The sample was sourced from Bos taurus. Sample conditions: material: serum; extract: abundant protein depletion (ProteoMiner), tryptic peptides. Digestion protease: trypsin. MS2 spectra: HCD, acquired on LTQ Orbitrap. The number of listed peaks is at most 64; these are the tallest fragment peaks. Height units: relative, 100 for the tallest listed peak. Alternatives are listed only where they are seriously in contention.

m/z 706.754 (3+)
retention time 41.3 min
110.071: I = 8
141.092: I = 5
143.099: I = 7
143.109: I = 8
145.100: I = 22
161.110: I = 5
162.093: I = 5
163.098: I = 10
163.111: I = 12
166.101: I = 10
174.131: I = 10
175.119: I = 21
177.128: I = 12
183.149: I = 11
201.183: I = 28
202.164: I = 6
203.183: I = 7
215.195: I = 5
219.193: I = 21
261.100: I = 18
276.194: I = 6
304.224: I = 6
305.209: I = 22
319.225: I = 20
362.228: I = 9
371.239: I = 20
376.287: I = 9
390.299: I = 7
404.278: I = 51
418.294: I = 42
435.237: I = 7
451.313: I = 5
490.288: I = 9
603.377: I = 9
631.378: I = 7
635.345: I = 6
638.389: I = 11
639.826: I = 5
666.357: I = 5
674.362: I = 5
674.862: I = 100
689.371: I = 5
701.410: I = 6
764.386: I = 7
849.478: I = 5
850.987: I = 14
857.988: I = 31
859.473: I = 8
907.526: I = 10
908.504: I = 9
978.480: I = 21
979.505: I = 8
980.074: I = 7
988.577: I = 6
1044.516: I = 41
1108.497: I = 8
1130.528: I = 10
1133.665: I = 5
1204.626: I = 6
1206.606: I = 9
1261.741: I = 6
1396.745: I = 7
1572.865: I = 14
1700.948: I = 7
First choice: no reliable match
Neutral mass: 2117.240 Da